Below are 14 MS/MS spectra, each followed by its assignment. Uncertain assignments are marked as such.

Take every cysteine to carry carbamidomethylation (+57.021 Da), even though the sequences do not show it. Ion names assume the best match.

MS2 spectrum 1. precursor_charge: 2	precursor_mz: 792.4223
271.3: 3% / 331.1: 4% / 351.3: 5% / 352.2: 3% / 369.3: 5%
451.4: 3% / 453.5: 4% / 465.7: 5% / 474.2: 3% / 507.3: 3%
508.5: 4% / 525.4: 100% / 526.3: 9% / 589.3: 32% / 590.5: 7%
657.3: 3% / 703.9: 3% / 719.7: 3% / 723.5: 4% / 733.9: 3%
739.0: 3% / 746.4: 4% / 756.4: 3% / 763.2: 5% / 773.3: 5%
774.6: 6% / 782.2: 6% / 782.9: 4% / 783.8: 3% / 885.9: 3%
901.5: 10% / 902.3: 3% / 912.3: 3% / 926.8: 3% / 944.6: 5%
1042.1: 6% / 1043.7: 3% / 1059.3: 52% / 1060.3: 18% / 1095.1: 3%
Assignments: 331.1 -> y2+ +RR | 525.4 -> y4+ +PP | 944.6 -> b9+ | 1059.3 -> b10+ +N[Deamidated] | 507.3 -> y4-H2O+ | 526.3 -> y4+ M+1 | 1060.3 -> b10+ M+1
Likeliest peptide: GVNTVPNYVN[Deamidated]PPRR
Est. probability: 98%
Alternatives: none in contention
PTMs: deamidation on N10 | Calculated monoisotopic mass: 1582.8216 Da | Precursor error: +5.3 ppm

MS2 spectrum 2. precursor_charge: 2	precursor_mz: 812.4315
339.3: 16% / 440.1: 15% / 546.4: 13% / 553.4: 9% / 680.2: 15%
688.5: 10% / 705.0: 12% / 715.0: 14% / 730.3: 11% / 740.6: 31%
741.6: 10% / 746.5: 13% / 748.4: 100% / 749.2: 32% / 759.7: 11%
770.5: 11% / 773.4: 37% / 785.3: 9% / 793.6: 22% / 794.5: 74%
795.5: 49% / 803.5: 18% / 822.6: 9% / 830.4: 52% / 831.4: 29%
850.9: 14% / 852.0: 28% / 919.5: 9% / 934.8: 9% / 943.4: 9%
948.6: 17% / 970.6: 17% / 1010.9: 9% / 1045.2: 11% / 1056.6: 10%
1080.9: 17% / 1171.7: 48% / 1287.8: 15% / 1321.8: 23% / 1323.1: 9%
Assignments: 546.4 -> y4+ | 773.4 -> y6+ +NL | 830.4 -> y7+ +G | 943.4 -> y8+ +L | 1056.6 -> y9+ +L | 1171.7 -> y10+ +D | 748.4 -> y13++ +PQV | 794.5 -> b8+ | 1321.8 -> b13+ | 948.6 -> b10-NH3+ | 803.5 -> p-H2O++ | 795.5 -> b8+ M+1 | 831.4 -> y7+ M+1
Likeliest peptide: GAPQVDLLGNLNQ[Deamidated]QR
Est. probability: 55%
Alternatives: GAPQVDLLGNLN[Deamidated]QQR (20%); GAPQVDLLGNLNQQ[Deamidated]R (20%)
Localization is not certain.

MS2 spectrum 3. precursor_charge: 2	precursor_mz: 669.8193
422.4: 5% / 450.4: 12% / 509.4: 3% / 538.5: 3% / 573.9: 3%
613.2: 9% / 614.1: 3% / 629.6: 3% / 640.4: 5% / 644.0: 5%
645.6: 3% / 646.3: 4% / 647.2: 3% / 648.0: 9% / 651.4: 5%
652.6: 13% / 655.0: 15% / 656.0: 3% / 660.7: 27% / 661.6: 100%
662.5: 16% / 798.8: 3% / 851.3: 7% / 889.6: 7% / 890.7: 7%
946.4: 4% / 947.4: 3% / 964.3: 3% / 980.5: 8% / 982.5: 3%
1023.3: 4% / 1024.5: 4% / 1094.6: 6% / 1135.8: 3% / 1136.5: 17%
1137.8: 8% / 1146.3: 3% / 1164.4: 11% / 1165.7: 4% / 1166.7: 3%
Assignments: 538.5 -> y4+ | 889.6 -> y7+ +SYT | 613.2 -> y10++ +ALE[Cation:Na] | 450.4 -> b4+ | 964.3 -> b8+ | 1164.4 -> b10+ +SL | 1135.8 -> y9-H2O+ | 422.4 -> a4+ | 509.4 -> a5+ | 1136.5 -> y9-NH3+ or a10+ | 660.7 -> p-H2O++
Likeliest peptide: NALESYTYSLR + a sodium ion in place of a proton (+21.982 Da) (site open)
Est. probability: 90%
Alternatives: none in contention

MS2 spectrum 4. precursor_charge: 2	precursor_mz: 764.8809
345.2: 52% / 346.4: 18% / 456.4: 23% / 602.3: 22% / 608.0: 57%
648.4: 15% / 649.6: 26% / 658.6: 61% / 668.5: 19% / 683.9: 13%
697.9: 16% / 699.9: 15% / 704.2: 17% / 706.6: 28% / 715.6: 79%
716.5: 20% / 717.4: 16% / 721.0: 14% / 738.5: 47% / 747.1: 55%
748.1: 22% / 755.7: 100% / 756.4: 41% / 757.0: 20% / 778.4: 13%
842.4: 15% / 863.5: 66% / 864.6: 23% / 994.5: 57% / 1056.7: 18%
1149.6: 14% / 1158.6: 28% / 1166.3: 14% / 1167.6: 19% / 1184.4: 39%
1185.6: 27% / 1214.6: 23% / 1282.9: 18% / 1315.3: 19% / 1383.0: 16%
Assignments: 345.2 -> y3+ +PTK | 602.3 -> y5+ +KQ[Deamidated] | 863.5 -> y7+ +FN | 994.5 -> y8+ +M | 1214.6 -> y10+ +GY | 608.0 -> y10++ | 658.6 -> y11++ +T | 715.6 -> y12++ +N | 1184.4 -> b10+ | 706.6 -> y12-H2O++ | 648.4 -> b6-H2O+ | 1167.6 -> b10-NH3+ | 755.7 -> p-H2O++ | 864.6 -> y7+ M+1
Likeliest peptide: VNTGYMFNKQ[Deamidated]PTK
Est. probability: 85%
Alternatives: VNTGYMFN[Deamidated]KQPTK (10%)
Localization is not certain.
PTMs: deamidation on Q10 | Calculated monoisotopic mass: 1527.7392 Da | Precursor error: +5.3 ppm

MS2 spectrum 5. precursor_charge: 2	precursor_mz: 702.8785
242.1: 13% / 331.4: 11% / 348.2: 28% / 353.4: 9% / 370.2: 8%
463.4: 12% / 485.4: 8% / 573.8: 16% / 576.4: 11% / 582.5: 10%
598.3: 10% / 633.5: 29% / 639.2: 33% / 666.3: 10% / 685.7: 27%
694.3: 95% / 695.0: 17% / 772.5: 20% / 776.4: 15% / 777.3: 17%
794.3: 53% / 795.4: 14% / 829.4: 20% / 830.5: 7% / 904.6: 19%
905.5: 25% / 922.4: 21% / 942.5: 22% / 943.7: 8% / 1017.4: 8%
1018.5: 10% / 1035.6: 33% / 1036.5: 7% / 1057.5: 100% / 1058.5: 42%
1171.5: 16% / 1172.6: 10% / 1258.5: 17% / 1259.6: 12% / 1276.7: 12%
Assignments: nothing assigned
Likeliest peptide: not identified

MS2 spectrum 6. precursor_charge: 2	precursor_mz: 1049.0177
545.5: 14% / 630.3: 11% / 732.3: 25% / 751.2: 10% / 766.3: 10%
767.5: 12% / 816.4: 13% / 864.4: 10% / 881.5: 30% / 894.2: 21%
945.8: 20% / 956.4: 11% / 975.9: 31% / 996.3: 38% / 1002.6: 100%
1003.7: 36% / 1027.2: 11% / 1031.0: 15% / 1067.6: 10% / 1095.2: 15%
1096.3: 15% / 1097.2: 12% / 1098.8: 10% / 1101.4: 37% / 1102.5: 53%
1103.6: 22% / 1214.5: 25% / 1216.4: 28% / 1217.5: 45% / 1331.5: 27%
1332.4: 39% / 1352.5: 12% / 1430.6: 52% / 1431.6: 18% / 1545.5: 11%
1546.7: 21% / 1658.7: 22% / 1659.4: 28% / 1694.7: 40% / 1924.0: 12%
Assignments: 816.4 -> y8+ | 1002.6 -> y10+ +GE | 1101.4 -> y11+ +V | 1216.4 -> y12+ +D | 1331.5 -> y13+ +D | 1430.6 -> y14+ +V | 1545.5 -> y15+ +D | 1658.7 -> y16+ +L | 975.9 -> y18++ +YK | 766.3 -> b6+ | 881.5 -> b7+ +D | 996.3 -> b8+ +D | 1352.5 -> b12+ | 1694.7 -> b16+ | 864.4 -> b7-NH3+ | 1003.7 -> y10+ M+1 | 1431.6 -> y14+ M+1
Likeliest peptide: FYKLDVDDVGEAAQ[Deamidated]AAEVR
Est. probability: 95%
Alternatives: none in contention
PTMs: deamidation on Q14 | Calculated monoisotopic mass: 2096.0062 Da | Precursor error: +7.0 ppm

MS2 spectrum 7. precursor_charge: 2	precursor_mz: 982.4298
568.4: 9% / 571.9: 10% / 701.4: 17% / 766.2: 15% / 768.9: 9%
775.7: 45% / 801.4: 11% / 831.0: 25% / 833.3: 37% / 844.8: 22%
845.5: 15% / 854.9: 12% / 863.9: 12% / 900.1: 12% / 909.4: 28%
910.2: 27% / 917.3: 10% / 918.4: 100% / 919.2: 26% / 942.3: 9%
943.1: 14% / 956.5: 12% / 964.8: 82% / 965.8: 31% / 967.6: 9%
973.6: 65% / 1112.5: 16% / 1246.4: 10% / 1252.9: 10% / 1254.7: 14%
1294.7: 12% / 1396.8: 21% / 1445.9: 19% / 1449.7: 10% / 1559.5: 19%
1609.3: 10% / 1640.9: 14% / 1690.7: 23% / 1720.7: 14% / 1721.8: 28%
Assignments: 568.4 -> y4+ | 775.7 -> y13++ | 833.3 -> y14++ +D | 701.4 -> b6+ | 1396.8 -> b12+ | 973.6 -> p-H2O++
Likeliest peptide: WLDASQEASKEEYEEK plus a sodium ion in place of a proton (+21.982 Da), site not determined
Est. probability: 40%
Alternatives: none in contention

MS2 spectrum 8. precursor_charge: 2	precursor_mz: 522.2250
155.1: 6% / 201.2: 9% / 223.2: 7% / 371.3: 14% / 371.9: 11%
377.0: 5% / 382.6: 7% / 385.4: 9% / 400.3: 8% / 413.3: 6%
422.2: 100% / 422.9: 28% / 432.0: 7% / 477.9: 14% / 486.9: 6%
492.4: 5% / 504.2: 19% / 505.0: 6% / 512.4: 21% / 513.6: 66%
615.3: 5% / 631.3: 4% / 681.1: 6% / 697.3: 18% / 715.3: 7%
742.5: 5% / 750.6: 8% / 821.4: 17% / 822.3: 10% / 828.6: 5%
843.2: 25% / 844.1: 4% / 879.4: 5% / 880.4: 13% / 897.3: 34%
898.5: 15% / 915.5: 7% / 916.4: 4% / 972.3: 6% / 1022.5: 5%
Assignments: 385.4 -> y3+ +SE[Cation:Na]K | 371.9 -> y6++ +GNW | 843.2 -> y7+ +T | 422.2 -> y7++ | 972.3 -> y8+ +E | 486.9 -> y8++ | 201.2 -> b2+ +AE | 897.3 -> b8+ | 413.3 -> y7-H2O++ | 477.9 -> y8-H2O++ | 879.4 -> b8-H2O+ | 880.4 -> b8-NH3+ | 631.3 -> a6+ | 844.1 -> y7+ M+1 | 898.5 -> b8+ M+1
Likeliest peptide: AETGNWSEK and a sodium ion in place of a proton (+21.982 Da), position not fixed by the fragments
Est. probability: 90%
Alternatives: none in contention

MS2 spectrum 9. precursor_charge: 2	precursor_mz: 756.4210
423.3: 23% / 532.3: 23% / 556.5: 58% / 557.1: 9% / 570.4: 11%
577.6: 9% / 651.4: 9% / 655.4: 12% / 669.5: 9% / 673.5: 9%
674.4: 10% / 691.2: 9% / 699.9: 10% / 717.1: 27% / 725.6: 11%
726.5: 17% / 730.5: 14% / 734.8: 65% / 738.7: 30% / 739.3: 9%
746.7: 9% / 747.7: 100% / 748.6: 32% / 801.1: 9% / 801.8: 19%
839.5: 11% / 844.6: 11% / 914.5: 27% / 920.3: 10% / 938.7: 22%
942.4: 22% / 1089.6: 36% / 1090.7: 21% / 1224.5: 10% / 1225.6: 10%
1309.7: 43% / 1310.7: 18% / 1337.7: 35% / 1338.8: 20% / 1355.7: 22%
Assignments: 570.4 -> y5+ | 669.5 -> y6+ +V | 839.5 -> y8+ +GL | 1089.6 -> y10+ +IH | 699.9 -> y13++ +TGE[Cation:Na] | 423.3 -> b4+ | 673.5 -> b6+ +IH | 730.5 -> b7+ +G | 942.4 -> b9+ +LV | 577.6 -> b11++ +PN | 1224.5 -> b12+ +A | 1337.7 -> b13+ +L | 651.4 -> y6-H2O+ | 655.4 -> b6-H2O+ | 914.5 -> a9+ | 747.7 -> p-H2O++ | 1090.7 -> y10+ M+1 | 1225.6 -> b12+ M+1 | 1338.8 -> b13+ M+1
Likeliest peptide: ITGEIHGLVPNALR with a sodium ion in place of a proton (+21.982 Da) (unlocalised)
Est. probability: 90%
Alternatives: none in contention

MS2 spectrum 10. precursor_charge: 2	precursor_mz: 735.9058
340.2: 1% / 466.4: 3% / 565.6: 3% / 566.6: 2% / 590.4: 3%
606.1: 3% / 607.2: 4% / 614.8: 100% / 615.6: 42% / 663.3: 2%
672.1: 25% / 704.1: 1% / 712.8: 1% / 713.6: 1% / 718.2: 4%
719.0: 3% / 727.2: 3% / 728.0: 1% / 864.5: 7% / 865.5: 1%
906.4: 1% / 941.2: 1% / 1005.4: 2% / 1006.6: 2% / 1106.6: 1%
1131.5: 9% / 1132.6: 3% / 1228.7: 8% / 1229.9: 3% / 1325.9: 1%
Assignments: 864.5 -> y8+ | 1131.5 -> y11+ +PGI | 1228.7 -> y12+ +P | 614.8 -> y12++ | 672.1 -> y13++ +N | 340.2 -> b4+ | 607.2 -> b7+ +PGI | 906.4 -> b10+ +Q[Deamidated]GL | 1106.6 -> b12+ +VT | 606.1 -> y12-H2O++ | 590.4 -> b7-NH3+ | 718.2 -> b8-H2O+ | 865.5 -> y8+ M+1 | 1132.6 -> y11+ M+1 | 1229.9 -> y12+ M+1
Likeliest peptide: GANPPGIQ[Deamidated]GLVTFAK
Est. probability: 98%
Alternatives: none in contention
PTMs: deamidation on Q8 | Calculated monoisotopic mass: 1469.7878 Da | Precursor error: +6.3 ppm

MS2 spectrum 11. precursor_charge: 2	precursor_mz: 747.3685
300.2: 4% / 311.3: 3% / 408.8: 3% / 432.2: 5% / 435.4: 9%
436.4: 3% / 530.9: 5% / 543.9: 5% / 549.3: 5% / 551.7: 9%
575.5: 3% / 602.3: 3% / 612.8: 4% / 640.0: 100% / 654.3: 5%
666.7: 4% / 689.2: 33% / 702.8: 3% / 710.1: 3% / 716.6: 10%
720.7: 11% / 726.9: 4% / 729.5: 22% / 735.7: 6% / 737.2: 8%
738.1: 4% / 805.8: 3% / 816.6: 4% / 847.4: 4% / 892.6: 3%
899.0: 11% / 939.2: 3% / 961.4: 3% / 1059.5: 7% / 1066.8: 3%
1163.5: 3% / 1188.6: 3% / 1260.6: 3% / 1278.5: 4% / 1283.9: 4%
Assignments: 435.4 -> y3+ +FLR | 892.6 -> y8+ | 1278.5 -> y12+ | 640.0 -> y12++ | 602.3 -> b6+ | 689.2 -> b7+ +S | 1059.5 -> b11+ | 961.4 -> y9-H2O+ | 1163.5 -> y11-H2O+ | 1260.6 -> y12-H2O+ | 1188.6 -> b12-H2O+ | 436.4 -> y3+ M+1
Likeliest peptide: TNPDSSSGN[Deamidated]VVFLR
Est. probability: 70%
Alternatives: none in contention

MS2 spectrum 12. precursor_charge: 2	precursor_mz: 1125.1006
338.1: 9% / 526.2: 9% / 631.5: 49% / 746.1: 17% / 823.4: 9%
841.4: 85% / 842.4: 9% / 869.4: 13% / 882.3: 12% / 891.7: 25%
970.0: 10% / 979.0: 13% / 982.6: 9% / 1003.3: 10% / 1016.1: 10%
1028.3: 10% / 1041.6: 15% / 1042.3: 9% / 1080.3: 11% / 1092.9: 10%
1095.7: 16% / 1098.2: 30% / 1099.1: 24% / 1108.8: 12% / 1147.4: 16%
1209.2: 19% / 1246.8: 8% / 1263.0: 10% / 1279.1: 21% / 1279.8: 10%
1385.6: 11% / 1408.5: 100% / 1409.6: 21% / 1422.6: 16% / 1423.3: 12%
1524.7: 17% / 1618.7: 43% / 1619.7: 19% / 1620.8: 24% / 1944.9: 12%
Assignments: 631.5 -> y6+ | 841.4 -> y8+ +PI | 1041.6 -> y10+ +AE | 1524.7 -> y15+ | 982.6 -> b9+ | 1095.7 -> b10+ +I | 1279.8 -> b12+ +IA | 1408.5 -> b13+ +E | 1618.7 -> b15+ +PI | 823.4 -> y8-H2O+ | 842.4 -> y8+ M+1 | 1409.6 -> b13+ M+1 | 1619.7 -> b15+ M+1
Likeliest peptide: VHLVM[Oxidation]Q[Deamidated]SIGIIAEPIPEAEVS
Est. probability: 75%
Alternatives: none in contention

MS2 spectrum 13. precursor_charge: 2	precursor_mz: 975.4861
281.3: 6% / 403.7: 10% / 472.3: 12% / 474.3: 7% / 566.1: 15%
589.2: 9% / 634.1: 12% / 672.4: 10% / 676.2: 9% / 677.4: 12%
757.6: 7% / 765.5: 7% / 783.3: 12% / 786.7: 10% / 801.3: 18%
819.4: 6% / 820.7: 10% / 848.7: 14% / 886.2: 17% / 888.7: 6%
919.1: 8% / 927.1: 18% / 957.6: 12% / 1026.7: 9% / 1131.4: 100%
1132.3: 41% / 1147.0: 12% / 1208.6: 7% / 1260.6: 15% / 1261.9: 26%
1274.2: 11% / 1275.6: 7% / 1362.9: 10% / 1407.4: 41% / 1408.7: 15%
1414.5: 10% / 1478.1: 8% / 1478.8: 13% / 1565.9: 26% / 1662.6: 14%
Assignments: 589.2 -> y5+ | 676.2 -> y6+ +S | 1131.4 -> y11+ | 566.1 -> y11++ | 1260.6 -> y12+ +Q[Deamidated] | 1407.4 -> y13+ +F | 1478.8 -> y14+ +A | 1565.9 -> y15+ +S | 783.3 -> y15++ | 472.3 -> b5+ | 819.4 -> b8+ +AFQ[Deamidated] | 1662.6 -> b17+ | 672.4 -> b7-H2O+ | 801.3 -> b8-H2O+ | 1132.3 -> y11+ M+1
Likeliest peptide: TIGLSAFQ[Deamidated]PADATSAN[Deamidated]DLR
Est. probability: 99%
Alternatives: none in contention
PTMs: deamidation on Q8 and deamidation on N16 | Calculated monoisotopic mass: 1948.9378 Da | Precursor error: +10.2 ppm

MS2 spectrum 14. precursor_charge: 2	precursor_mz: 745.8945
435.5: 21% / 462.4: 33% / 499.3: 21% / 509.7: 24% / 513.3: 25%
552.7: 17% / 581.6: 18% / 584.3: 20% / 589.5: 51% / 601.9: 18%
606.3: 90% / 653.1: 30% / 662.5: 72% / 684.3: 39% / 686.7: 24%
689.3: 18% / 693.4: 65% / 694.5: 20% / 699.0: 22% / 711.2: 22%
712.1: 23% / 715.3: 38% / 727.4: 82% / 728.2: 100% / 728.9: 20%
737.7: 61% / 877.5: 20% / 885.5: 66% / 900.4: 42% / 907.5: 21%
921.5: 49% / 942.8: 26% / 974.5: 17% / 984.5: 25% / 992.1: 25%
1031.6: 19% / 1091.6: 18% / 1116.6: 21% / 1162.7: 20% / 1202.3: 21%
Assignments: 462.4 -> y4+ | 606.3 -> y6+ +GS | 693.4 -> y7+ +S | 1091.6 -> y11+ | 1162.7 -> y12+ +A | 499.3 -> b5+ | 727.4 -> b7+ +VQ[Deamidated] | 885.5 -> b9+ +AS | 1116.6 -> b12+ +GSS | 974.5 -> y10-H2O+ | 694.5 -> y7+ M+1
Likeliest peptide: NLTAVVQ[Deamidated]ASGSSLDK
Est. probability: 98%
Alternatives: none in contention
PTMs: deamidation on Q7 | Calculated monoisotopic mass: 1489.7624 Da | Precursor error: +8.1 ppm

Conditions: Source organism: Serendipita vermifera MAFF 305830. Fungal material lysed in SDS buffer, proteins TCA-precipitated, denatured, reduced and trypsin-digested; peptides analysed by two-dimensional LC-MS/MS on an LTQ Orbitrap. Proteolysis was carried out with trypsin. Fragment m/z values are accurate only to about 0.5.